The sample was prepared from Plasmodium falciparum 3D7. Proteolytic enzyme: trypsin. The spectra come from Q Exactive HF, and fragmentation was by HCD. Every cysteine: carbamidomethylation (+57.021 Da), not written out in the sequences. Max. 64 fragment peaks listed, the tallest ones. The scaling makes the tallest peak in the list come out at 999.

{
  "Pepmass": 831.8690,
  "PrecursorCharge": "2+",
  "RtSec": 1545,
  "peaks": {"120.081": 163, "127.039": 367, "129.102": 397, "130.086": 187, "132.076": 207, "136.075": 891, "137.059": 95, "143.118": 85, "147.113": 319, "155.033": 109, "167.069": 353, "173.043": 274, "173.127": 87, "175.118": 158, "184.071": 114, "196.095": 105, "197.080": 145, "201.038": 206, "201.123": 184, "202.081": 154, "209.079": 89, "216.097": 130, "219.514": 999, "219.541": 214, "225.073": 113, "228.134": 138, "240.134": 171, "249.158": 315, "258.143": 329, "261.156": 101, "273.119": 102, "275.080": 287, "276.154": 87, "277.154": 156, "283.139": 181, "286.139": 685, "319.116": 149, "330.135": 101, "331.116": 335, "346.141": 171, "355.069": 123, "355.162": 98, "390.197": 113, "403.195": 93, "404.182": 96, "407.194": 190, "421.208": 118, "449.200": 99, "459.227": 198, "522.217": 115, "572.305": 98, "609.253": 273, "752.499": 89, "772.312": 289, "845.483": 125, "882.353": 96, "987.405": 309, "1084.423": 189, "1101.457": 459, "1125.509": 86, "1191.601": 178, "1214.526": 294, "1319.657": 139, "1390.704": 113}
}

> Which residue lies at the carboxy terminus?
Lysine [K].

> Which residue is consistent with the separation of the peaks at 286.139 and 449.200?
The distance between the peaks is 163.061, which fits the residue mass of tyrosine (Y), 163.063.

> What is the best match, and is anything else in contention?
GDLYLNSQYSDMEK (firm, 99%)

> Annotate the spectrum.
y(1)-H2O: 129.102
y(1)-NH3: 130.086
Imm-Y: 136.075
y(1): 147.113
a(3): 258.143
y(2): 276.154
b(3): 286.139
y(3): 407.194
a(4): 421.208
b(4): 449.200
y(4): 522.217
y(5): 609.253
y(6): 772.312
y(7)-H2O: 882.353
y(8): 987.405
y(9)-NH3: 1084.423
y(9): 1101.457
y(10): 1214.526

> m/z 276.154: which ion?
The peak at m/z 276.154 belongs to y(2), i.e. the last 2 residues (EK), charge 1+.

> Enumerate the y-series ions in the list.
y1, y2, y3, y4, y5, y6, y8, y9 and y10.

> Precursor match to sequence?
m/z calculated: 831.8694. Resulting error: -0.5 ppm.

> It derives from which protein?
Uncharacterized protein (PF3D7_0529400.1, A0A143ZXE1), residues 888 to 901; it is shared, with other genes numbering 1.